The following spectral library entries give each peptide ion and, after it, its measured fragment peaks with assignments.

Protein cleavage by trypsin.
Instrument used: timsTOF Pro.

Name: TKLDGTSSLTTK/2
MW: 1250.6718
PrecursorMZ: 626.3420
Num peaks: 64
212.138 28 b2-H2O
224.171 38
230.152 73 b2
248.158 27 y2
325.109 32
339.198 26
343.236 35 b3
343.268 32
349.207 211 y3
367.120 29
387.191 42
394.147 31
399.135 26
403.139 26
411.182 26
411.197 30
430.156 57
436.226 56
458.259 37 b4
462.291 33 y4
480.206 30
494.260 26
507.209 27
525.227 111
529.261 60
531.263 70
533.252 39
543.240 67
549.318 44 y5
572.229 31
580.228 27
589.334 26
599.265 28
599.815 34
600.758 27
601.335 33
605.783 28
608.832 31
609.767 26
617.333 47 parent-H2O++
617.348 26
636.354 90 y6
645.292 30
690.350 62
717.341 49
737.401 36 y7
738.400 80
739.367 60
746.409 40
757.376 69
775.379 48
776.414 34 y8-H2O
794.425 366 y8
802.425 34
885.508 26
891.436 92 y9-H2O
907.461 37
909.451 764 y9
909.484 138
961.494 52
986.518 68 b10-H2O
1004.522 173 b10
1022.534 999 y10
1150.626 393 y11
Match confidence: 99%

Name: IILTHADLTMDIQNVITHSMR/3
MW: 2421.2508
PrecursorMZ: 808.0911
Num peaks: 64
221.129 24
443.976 23
447.736 41
543.780 33
553.297 25
575.212 29
577.961 33
589.262 24
594.887 35
599.823 24 y10++
624.937 23
631.295 40 y5
649.406 24 b6
653.294 26
660.438 24
680.316 24
686.897 31
687.317 28
693.817 22
709.336 30
714.670 40
723.792 30
723.818 55
736.390 26
738.040 25
741.680 26
744.377 74 y6
746.405 39
757.856 45
758.682 30
759.405 27
765.054 33
768.390 32
782.997 23
790.693 25
793.659 26
843.444 35 y7
844.462 27
877.521 49 b8
900.857 30
901.213 23
902.119 24
911.041 26
918.419 50
935.487 32
949.491 27
957.497 80 y8
1024.533 23
1034.929 22
1049.532 26
1085.530 27
1087.554 28
1106.024 23
1108.545 28
1116.068 25 b20-NH3++
1224.608 33 b11
1252.974 23
1491.192 23
1844.886 83 y16
1981.950 99 y17
2084.013 93
2196.090 155 y19
2405.250 99
2422.245 999 parent
Match confidence: 99%

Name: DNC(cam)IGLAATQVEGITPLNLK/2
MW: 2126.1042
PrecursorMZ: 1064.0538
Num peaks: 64
260.193 44 y2
299.095 68
354.171 39
357.224 44
362.117 48 a3
374.241 75 y3
390.106 253 b3
412.184 57
413.196 39
447.131 39
452.174 157
464.258 39
503.193 49 b4
506.202 42
515.244 41
526.235 60
529.201 46
537.268 60
543.179 74 b5-NH3
560.214 184 b5
564.274 51
565.253 60
567.349 73 y5-NH3
584.373 999 y5
623.344 44
631.253 47
636.293 48
645.304 205 a6
653.322 50
655.286 105 b6-H2O
656.267 197 b6-NH3
673.290 280 b6
678.281 46
685.421 735 y6
701.311 42
703.330 40
718.343 40
727.308 165 b7-NH3
744.333 295 b7
746.343 99
798.340 69 b8-NH3
815.365 89 b8
855.536 389 y8
869.509 112 y17++
898.403 128 b9-H2O
916.422 73 b9
917.414 95
984.568 288 y9
1026.460 71 b10-H2O
1044.469 41 b10
1047.053 44
1083.636 174 y10
1084.653 164
1143.544 88 b11
1211.695 145 y11
1312.741 97 y12
1313.744 193
1383.783 50 y13
1384.792 54 y13 isotope
1443.690 79
1454.832 152 y14
1898.040 89 y18
2109.090 407
2127.103 930 parent
Match confidence: 99%